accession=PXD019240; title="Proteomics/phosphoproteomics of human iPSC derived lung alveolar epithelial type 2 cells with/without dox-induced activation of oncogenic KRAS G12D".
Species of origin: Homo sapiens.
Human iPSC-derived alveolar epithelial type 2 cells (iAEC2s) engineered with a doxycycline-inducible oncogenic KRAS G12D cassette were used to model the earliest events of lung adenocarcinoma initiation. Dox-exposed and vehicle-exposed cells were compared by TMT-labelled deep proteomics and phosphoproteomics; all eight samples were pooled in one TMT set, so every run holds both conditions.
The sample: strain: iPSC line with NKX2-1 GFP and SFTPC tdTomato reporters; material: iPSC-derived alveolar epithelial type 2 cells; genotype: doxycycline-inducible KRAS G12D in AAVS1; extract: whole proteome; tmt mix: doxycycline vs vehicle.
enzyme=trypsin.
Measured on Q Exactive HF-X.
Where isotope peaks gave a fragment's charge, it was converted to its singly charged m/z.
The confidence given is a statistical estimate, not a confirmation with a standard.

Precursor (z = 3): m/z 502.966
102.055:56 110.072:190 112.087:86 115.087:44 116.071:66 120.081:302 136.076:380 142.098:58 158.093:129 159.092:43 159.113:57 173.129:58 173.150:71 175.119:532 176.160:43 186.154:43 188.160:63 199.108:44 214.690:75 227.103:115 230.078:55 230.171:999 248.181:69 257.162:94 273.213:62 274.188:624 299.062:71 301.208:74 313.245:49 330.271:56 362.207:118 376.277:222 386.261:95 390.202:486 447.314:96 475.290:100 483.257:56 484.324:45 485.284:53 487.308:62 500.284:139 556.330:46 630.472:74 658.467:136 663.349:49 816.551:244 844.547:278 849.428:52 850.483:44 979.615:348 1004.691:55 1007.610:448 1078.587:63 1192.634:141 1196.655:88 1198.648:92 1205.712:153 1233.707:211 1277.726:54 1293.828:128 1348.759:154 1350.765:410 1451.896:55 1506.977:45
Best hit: (tmt)-AK(tmt)WYPEVR (99%)
Mods: a TMT 6/10/11-plex tag on the N-terminus and a TMT 6/10/11-plex tag on K2 | Intensity explained: 56% | Cleavages seen: 6 of 7 | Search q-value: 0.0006 | Neutral mass: 1505.876 Da
What each peak is:
* 175.119 = y1
* 274.188 = y2
* 500.284 = y4
* 663.349 = y5
* 849.428 = y6
* 301.208 = b1
* 658.467 = b2
* 844.547 = b3
* 1007.610 = b4
* 1233.707 = b6
* 158.093 = y1-NH3
* 257.162 = y2-NH3
* 483.257 = y4-NH3
* 273.213 = a1
* 630.472 = a2
* 816.551 = a3
* 979.615 = a4
* 1205.712 = a6
* 102.055 = imm. E
* 112.087 = imm. R-NH3
* 136.076 = imm. Y
* 159.092 = imm. W
* 230.171 = cleaved tag